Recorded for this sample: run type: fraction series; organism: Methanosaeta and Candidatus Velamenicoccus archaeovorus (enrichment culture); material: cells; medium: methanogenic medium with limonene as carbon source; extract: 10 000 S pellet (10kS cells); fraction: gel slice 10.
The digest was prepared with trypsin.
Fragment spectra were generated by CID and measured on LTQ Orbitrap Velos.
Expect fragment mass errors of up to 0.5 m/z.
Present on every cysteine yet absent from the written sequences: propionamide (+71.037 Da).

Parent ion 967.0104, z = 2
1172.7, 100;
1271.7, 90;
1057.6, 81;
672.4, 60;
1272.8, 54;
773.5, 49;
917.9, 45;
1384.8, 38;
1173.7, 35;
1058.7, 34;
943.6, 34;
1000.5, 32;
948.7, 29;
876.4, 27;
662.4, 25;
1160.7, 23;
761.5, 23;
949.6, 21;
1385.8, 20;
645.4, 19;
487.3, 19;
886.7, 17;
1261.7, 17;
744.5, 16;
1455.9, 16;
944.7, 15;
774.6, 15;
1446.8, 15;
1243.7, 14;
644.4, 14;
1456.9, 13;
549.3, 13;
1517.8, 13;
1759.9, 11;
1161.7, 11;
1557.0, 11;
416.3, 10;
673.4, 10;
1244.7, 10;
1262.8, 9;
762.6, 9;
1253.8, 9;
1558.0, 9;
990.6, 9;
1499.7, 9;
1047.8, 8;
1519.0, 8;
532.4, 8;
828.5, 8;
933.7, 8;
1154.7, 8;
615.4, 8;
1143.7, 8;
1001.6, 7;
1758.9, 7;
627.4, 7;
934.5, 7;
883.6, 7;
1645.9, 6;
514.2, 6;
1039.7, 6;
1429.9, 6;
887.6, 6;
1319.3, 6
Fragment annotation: 416.3: y4, 487.3: y5 +A, 615.4: y6 +Q, 672.4: y7 +G, 773.5: y8 +T, 886.7: y9 +L, 943.6: y10 +G, 1000.5: y11 +G, 1057.6: y12 +G, 1172.7: y13 +D, 1271.7: y14 +V, 1384.8: y15 +I, 1455.9: y16 +A, 1557.0: y17 +T, 828.5: y18++ +V, 549.3: b5, 662.4: b6 +I, 761.5: b7 +V, 876.4: b8 +D, 933.7: b9 +G, 990.6: b10 +G, 1160.7: b12 +GL, 1261.7: b13 +T, 1446.8: b15 +GQ, 1517.8: b16 +A, 1645.9: b18 +GA, 1758.9: b19 +L, 1039.7: y12-H2O, 1154.7: y13-H2O, 627.4: y14-H2O++, 532.4: b5-NH3, 644.4: b6-H2O, 645.4: b6-NH3, 744.5: b7-NH3, 1143.7: b12-NH3, 1243.7: b13-H2O, 1429.9: b15-NH3, 1499.7: b16-H2O, 673.4: y7 isotope, 762.6: b7 isotope, 774.6: y8 isotope, 887.6: y9 isotope, 944.7: y10 isotope, 1001.6: y11 isotope, 1058.7: y12 isotope, 1161.7: b12 isotope, 1173.7: y13 isotope, 1262.8: b13 isotope, 1272.8: y14 isotope, 1385.8: y15 isotope, 1456.9: y16 isotope, 1519.0: b16 isotope, 1558.0: y17 isotope
Sequence: YNVTAIVDGGGLTGQAGALR
Estimated confidence: secure
Modified residues: none
Precursor mass error: -0.1 ppm
Share of listed intensity explained: 88%
Bonds covered: 17 of 19
Measured neutral mass: 1932.006 Da
Order not shown by the fragments: Y1-N2, G17-A18